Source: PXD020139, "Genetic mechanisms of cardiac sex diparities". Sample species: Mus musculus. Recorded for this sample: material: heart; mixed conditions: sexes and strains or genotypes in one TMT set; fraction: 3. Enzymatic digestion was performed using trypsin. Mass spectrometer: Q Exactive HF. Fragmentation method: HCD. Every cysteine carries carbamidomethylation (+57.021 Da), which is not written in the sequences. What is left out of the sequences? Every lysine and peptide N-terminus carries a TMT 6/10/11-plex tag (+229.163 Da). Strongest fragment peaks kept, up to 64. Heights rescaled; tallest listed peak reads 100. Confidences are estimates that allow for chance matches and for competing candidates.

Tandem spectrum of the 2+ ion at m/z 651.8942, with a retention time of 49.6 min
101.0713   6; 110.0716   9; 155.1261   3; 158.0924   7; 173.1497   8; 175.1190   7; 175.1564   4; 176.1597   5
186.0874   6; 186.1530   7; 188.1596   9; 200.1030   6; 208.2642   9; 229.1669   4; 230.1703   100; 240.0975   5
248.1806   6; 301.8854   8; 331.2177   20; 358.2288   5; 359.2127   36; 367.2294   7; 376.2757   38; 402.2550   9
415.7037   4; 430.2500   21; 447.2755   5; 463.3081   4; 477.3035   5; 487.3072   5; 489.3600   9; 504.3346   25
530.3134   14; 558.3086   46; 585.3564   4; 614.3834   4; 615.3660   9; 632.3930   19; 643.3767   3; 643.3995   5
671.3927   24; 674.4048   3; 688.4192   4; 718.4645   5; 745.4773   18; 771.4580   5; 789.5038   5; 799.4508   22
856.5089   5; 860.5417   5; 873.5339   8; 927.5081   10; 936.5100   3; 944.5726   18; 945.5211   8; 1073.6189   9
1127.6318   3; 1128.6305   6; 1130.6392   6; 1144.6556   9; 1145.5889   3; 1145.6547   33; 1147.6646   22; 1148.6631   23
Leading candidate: EAQLQQK
Est. probability: 0.99
Modifications: only the fixed ones | Molecular formula: C51[13C]8H101N13[15N]2O17 | Monoisotopic mass: 1301.7709 Da | Bonds covered: 6 of 6 | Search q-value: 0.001 | Source protein: Large ribosomal subunit protein mL55 (Mrpl55, Q9CZ83) | Location: 96-102 | Measured neutral mass: 1301.774 Da | Order not fixed by the main ion series: none
Peaks accounted for:
y1: 376.2757
y2: 504.3346
y3: 632.3930
y4: 745.4773
y5: 873.5339
y6: 944.5726
b1: 359.2127
b2: 430.2500
b3: 558.3086
b4: 671.3927
b5: 799.4508
b6: 927.5081
y2-17: 487.3072
y3-18: 614.3834
y3-17: 615.3660
y5-17: 856.5089
a1: 331.2177
a2: 402.2550
a3: 530.3134
a4: 643.3995
a5: 771.4580
precursor-17^2: 643.3767
AQ internal: 200.1030
immonium Q: 101.0713
cleaved tag: 230.1703